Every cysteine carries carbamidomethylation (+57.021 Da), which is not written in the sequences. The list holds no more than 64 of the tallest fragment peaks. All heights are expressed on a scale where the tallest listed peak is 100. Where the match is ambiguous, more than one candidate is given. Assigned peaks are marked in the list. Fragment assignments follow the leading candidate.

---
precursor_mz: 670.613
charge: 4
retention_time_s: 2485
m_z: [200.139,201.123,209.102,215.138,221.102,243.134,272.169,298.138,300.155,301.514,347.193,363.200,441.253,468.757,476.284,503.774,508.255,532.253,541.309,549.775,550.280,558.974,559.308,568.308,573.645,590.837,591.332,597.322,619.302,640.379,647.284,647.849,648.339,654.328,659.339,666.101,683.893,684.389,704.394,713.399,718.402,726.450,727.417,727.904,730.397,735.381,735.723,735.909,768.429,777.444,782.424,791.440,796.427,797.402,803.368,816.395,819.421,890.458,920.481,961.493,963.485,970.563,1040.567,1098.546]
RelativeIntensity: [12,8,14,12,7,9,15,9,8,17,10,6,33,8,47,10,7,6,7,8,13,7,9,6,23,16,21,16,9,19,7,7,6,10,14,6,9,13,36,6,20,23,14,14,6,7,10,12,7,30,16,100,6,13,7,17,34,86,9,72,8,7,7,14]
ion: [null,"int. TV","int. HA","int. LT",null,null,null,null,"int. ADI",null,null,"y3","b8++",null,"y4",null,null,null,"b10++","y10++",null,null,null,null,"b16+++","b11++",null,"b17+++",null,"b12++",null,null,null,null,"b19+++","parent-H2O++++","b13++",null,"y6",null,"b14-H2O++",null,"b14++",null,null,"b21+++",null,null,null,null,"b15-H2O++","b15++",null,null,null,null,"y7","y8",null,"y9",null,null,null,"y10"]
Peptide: GSRPVRLDTVVVSSQHAADIDLTSR [0.99]
Chemical formula: C112H191N37O39; Theoretical neutral mass: 2678.4100 Da; Share of listed intensity explained: 62%; Backbone bonds with an ion: 13 of 24

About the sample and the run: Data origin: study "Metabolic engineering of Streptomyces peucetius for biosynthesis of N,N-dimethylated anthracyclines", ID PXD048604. organism=Streptomyces peucetius subsp. caesius. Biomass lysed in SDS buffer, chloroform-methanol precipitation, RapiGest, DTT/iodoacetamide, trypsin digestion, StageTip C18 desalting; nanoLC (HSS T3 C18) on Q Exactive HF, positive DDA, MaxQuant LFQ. Digestion was done with trypsin. Data were collected with HCD fragmentation on Q Exactive HF.